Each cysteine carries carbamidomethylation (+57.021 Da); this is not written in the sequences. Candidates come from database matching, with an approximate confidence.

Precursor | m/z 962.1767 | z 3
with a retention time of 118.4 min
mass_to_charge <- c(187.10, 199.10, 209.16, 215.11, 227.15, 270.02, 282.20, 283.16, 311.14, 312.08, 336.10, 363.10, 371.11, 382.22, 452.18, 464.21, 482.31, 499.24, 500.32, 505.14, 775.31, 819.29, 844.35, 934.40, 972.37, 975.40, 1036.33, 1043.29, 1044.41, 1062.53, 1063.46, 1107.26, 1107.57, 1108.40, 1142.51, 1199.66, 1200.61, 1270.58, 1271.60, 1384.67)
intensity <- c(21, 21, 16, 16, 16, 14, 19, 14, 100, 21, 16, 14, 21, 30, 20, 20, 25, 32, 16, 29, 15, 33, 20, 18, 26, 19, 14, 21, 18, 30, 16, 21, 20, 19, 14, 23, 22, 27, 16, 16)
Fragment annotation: 499.24 y4 | 975.40 y8 | 1062.53 y9 | 1199.66 y10 | 1270.58 y11 | 311.14 b3 | 1036.33 b9 | 1107.26 b10 | 482.31 y4-NH3 | 382.22 a4 | 775.31 y6 or b7-H2O | 1063.46 y9+i | 1200.61 y10+i | 1271.60 y11+i
Leading candidate: [Gln->pyro-Glu]-QAQVVM[Oxidation]HDQAPALIIAHSTVFEPVRK
How sure: highly likely
Mods: cyclisation to pyroglutamate on the N-terminus and oxidation on M6
Chemical formula: C129H206N36O37S
Theoretical neutral mass: 2883.5065 Da
Mass error: +0.6 ppm
Bond coverage: 8 of 25
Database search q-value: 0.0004
Stretches of unproven order: Q1-Q3, V4-Q9, P11-I15, T19-E22, P23-K26

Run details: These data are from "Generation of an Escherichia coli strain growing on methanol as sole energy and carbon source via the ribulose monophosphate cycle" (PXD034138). This sample is of Escherichia coli origin. Sample details: material: cells. Digestion: trypsin. Acquired on Orbitrap Fusion Lumos. Fragment tolerance: 0.5 m/z.